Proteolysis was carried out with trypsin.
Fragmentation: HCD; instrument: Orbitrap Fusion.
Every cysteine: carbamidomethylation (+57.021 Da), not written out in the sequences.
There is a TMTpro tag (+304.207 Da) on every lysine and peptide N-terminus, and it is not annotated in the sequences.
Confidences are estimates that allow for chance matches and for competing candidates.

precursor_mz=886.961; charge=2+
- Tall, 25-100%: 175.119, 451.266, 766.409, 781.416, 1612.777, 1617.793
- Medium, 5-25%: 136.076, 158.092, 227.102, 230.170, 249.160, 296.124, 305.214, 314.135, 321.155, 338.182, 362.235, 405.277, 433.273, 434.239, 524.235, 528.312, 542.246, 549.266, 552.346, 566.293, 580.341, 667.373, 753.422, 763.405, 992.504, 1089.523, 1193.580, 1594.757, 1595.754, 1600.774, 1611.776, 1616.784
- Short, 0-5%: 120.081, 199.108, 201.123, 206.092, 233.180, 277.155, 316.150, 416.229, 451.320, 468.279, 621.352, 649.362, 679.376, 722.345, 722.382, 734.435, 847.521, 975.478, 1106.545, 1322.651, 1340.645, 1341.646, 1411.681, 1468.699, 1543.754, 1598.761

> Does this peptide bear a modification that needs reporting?
No.

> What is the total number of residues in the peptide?
Residue count: 13.

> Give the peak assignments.
175.119 [y1], 338.182 [y2], 451.266 [y3], 566.293 [y4], 679.376 [y5], 766.409 [y6], 992.504 [y8], 1106.545 [y9], 1193.580 [y10], 1340.645 [y11], 1411.681 [y12], 362.235 [b1], 433.273 [b2], 580.341 [b3], 667.373 [b4], 781.416 [b5], 1322.651 [b10], 158.092 [y1-NH3], 321.155 [y2-NH3], 434.239 [y3-NH3], 549.266 [y4-NH3], 975.478 [y8-NH3], 1089.523 [y9-NH3], 649.362 [b4-H2O], 763.405 [b5-H2O], 405.277 [a2], 552.346 [a3], 753.422 [a5], 199.108 [internal PE-CO], 201.123 [internal SL], 227.102 [internal PE], 249.160 [internal LY-CO], 277.155 [internal LY], 296.124 [internal PES-H2O], 314.135 [internal PES], 316.150 [internal SLD], 542.246 [internal PESLD], 120.081 [Imm-F], 136.076 [Imm-Y], 305.214 [cleaved tag], 1341.646 [y11 isotope]

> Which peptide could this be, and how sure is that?
GAFSNPESLDLYR, confident

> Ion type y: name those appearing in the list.
y1, y2, y3, y4, y5, y6, y8, y9, y10, y11 and y12.

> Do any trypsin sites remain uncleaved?
None were missed.

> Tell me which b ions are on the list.
b1, b2, b3, b4, b5 and b10.